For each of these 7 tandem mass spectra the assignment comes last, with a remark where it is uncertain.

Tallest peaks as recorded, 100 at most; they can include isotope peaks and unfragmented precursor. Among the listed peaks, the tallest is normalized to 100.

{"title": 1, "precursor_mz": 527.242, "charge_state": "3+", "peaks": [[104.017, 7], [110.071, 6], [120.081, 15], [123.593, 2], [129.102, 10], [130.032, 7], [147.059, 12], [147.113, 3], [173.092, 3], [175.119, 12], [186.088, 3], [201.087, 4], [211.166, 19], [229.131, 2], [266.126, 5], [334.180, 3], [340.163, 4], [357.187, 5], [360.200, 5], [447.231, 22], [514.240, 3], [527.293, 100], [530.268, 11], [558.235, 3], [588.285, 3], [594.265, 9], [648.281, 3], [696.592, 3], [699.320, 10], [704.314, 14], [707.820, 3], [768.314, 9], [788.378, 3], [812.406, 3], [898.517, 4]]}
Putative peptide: FTHQGQIC[+71.0371]M[+15.9949]SANR - high
Observed mass: 1578.704 Da
Assigned peaks:
110.071 → immonium H
120.081 → immonium F
175.119 → y1
186.088 → internal QG
266.126 → internal HQ
360.200 → y3
447.231 → y4
514.240 → b4
530.268 → y5-CH4SO
594.265 → y5
699.320 → b6
704.314 → y6-CH4SO
707.820 → y12-H2O²⁺
768.314 → y6
812.406 → b7

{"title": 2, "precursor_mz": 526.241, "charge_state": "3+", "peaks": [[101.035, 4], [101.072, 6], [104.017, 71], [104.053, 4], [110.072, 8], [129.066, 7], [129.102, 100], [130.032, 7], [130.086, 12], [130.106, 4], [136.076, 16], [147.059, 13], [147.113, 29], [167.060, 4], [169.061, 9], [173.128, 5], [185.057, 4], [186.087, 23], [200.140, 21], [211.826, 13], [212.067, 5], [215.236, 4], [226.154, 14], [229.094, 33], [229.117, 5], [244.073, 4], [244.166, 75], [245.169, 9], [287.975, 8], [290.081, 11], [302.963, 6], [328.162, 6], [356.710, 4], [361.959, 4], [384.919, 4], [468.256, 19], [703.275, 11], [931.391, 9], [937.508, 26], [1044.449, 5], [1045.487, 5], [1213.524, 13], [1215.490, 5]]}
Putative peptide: C[+71.0371]DLDIC[+71.0371]EQRDPK - high
Observed mass: 1575.701 Da
Assigned peaks:
101.072 → immonium Q
129.102 → y1-H2O
130.086 → y1-NH3
130.106 → y1-H2O isotope
147.059 → a1
147.113 → y1
226.154 → y2-H2O
244.166 → y2
245.169 → y2 isotope
290.081 → b2

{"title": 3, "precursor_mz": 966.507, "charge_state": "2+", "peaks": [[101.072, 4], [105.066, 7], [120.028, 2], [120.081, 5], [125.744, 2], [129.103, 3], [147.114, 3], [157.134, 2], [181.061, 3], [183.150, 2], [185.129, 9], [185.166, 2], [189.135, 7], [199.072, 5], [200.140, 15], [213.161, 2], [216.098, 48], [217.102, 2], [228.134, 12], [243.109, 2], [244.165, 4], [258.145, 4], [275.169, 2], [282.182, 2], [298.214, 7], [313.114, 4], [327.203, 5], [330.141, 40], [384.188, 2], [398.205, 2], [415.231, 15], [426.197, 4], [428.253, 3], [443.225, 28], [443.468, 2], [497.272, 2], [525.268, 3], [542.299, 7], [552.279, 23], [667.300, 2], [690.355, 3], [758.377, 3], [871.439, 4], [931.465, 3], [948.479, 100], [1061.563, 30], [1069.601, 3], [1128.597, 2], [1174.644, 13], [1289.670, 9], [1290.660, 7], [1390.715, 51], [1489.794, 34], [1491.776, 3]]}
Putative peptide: SQNIVTELLPALDSFER - high
Modifications: none
Observed mass: 1930.999 Da
Assigned peaks:
101.072 → immonium Q
120.081 → immonium F
157.134 → internal AL-CO
185.129 → internal AL
185.166 → internal IV-CO
199.072 → b2-NH3
200.140 → internal NI-CO
213.161 → internal IV
216.098 → b2
217.102 → b2 isotope
228.134 → internal NI
243.109 → internal QN
282.182 → internal LPA
313.114 → b3-NH3
327.203 → internal NIV
330.141 → b3
415.231 → a4
426.197 → b4-NH3
428.253 → internal NIVT
443.225 → b4
525.268 → b5-NH3
542.299 → b5
1289.670 → y11
1390.715 → y12
1489.794 → y13

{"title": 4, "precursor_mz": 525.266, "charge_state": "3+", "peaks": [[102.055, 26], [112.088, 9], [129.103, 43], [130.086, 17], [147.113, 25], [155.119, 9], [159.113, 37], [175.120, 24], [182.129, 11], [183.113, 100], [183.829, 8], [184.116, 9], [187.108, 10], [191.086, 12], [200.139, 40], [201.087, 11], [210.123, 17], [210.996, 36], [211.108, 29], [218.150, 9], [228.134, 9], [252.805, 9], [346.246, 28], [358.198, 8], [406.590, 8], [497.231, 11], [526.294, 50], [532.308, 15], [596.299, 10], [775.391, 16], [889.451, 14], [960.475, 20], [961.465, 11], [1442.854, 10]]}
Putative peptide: QVEASVANNEADKAK - very high
Modifications: none
Observed mass: 1572.776 Da
Assigned peaks:
102.055 → immonium E
129.103 → y1-H2O
130.086 → y1-NH3
147.113 → y1
159.113 → internal SV-CO
187.108 → internal SV
200.139 → a2
201.087 → internal EA
210.123 → b2-H2O
211.108 → b2-NH3
218.150 → y2
228.134 → b2
346.246 → y3
497.231 → b5-H2O
532.308 → y5
596.299 → b6-H2O
775.391 → y7
960.475 → y9

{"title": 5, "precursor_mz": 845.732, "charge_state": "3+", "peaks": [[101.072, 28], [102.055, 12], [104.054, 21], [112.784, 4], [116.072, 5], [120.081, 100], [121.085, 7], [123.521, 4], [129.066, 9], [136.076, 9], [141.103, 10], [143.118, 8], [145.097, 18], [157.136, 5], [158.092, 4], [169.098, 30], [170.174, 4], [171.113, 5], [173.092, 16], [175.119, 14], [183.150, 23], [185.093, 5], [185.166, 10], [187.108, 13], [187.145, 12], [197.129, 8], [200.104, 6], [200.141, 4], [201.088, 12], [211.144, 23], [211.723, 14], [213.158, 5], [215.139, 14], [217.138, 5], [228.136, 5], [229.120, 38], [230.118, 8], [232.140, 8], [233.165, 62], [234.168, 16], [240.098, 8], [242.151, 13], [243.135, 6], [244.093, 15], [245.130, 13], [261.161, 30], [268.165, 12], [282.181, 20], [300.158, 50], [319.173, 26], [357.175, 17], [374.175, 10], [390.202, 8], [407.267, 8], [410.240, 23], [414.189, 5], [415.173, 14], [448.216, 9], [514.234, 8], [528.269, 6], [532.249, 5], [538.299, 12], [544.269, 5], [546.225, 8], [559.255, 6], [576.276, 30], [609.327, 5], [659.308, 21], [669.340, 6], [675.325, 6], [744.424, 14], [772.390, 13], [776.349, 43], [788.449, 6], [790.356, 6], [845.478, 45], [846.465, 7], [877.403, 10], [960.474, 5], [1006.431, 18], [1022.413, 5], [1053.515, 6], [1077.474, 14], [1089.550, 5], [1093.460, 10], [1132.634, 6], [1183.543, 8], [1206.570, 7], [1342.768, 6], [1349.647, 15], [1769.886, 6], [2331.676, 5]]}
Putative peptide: IDAVEMLM(+15.99)PALQQAETW(+15.99)QESGR - moderate / IDAVEM(+15.99)LM(+15.99)PALQQAETWQESGR - very low
Observed mass: 2534.174 Da
Assigned peaks (first sequence):
101.072 → immonium Q
102.055 → immonium E
104.054 → immonium M
158.092 → y1-NH3
175.119 → y1
229.120 → b2
232.140 → y2
282.181 → internal PAL
300.158 → b3
319.173 → y3
374.175 → internal EML
410.240 → internal PALQ
448.216 → y4
528.269 → b5
538.299 → internal PALQQ
559.255 → y5-NH3
576.276 → y5
659.308 → b6
772.390 → b7

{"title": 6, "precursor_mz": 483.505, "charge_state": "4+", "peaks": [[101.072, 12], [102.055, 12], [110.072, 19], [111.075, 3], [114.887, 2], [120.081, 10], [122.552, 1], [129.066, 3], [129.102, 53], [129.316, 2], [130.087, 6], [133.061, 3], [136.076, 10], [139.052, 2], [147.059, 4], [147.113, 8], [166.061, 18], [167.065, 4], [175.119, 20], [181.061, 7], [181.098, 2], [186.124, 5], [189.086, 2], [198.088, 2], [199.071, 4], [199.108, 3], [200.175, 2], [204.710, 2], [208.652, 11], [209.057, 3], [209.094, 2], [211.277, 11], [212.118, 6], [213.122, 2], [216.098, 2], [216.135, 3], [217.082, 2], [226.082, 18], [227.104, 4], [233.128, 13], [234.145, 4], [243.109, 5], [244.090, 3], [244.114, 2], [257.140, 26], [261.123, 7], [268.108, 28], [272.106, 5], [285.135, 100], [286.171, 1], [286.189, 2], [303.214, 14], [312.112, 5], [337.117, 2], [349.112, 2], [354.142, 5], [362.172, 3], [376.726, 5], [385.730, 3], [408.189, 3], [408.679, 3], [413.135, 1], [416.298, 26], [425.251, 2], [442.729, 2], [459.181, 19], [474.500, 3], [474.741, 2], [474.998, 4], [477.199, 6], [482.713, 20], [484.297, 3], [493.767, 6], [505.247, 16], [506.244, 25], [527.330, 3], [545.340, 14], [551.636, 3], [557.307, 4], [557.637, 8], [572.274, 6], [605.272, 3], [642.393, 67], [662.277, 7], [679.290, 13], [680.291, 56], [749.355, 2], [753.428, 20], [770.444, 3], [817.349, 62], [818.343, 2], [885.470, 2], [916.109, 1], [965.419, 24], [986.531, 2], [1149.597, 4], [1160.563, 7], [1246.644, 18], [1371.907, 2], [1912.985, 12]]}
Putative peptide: ENQGKKPYTDQPEIKR - very high
Modifications: none
Observed mass: 1929.991 Da
Assigned peaks:
101.072 → immonium Q
102.055 → a1
136.076 → immonium Y
175.119 → y1
208.652 → y3²⁺
216.098 → a2
226.082 → b2-H2O
244.090 → b2
286.189 → y2-NH3
303.214 → y2
354.142 → b3-H2O
362.172 → internal PYT
376.726 → y6-H2O²⁺
385.730 → y6²⁺
416.298 → y3
477.199 → internal PYTD
493.767 → y8²⁺
527.330 → y4-H2O
545.340 → y4
572.274 → b10-H2O²⁺
642.393 → y5
749.355 → b13-H2O²⁺
753.428 → y6-NH3
770.444 → y6
885.470 → y7
986.531 → y8
1149.597 → y9
1246.644 → y10

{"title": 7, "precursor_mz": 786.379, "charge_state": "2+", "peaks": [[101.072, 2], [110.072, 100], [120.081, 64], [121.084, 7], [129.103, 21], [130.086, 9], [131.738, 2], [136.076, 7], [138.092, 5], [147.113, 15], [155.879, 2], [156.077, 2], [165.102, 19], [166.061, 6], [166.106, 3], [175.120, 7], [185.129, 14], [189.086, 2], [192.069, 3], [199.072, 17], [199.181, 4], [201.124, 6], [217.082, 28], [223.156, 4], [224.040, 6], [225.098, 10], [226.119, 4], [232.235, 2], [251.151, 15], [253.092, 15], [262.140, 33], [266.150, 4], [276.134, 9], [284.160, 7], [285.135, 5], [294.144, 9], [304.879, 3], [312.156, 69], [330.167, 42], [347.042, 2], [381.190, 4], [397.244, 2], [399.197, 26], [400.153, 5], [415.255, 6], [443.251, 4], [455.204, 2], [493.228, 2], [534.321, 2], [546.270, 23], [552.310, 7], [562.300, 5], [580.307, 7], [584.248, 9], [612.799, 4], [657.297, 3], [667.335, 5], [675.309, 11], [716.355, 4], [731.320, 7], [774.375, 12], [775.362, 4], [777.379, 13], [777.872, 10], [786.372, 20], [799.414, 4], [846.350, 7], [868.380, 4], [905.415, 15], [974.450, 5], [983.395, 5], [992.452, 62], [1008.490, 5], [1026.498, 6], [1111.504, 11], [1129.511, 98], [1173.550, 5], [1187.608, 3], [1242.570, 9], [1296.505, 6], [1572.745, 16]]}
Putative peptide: ESIIHSMVEFHDK - very high
Modifications: none
Observed mass: 1570.743 Da
Assigned peaks:
110.072 → immonium H
120.081 → immonium F
121.084 → immonium F isotope
129.103 → y1-H2O
130.086 → y1-NH3
147.113 → y1
189.086 → a2
199.072 → b2-H2O
201.124 → internal SI
217.082 → b2
223.156 → internal IH-CO
225.098 → internal HS
251.151 → internal IH
253.092 → internal HD
262.140 → y2
285.135 → internal FH
312.156 → b3-H2O
330.167 → b3
381.190 → y3-H2O
399.197 → y3
415.255 → a4
443.251 → b4
455.204 → internal HSMV
546.270 → y4
562.300 → b5-H2O
580.307 → b5
612.799 → y10-H2O²⁺
657.297 → y5-H2O
667.335 → b6
675.309 → y5
774.375 → y6
777.379 → prec-H2O²⁺
905.415 → y7
974.450 → y8-H2O
992.452 → y8
1008.490 → b9-H2O
1026.498 → b9
1111.504 → y9-H2O
1129.511 → y9
1173.550 → b10
1242.570 → y10

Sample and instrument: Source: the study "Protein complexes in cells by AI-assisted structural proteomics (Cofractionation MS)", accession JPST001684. Organism: Bacillus subtilis subsp. subtilis str. 168. B. subtilis 168 cells crosslinked in cell with DSSO or untreated, lysed, native size-exclusion co-fractionation, trypsin digestion, C18 cleanup; label-free LC-MS/MS on Q Exactive HF with Ultimate 3000, 90 min gradient; MaxQuant peak lists. Cleaved with trypsin.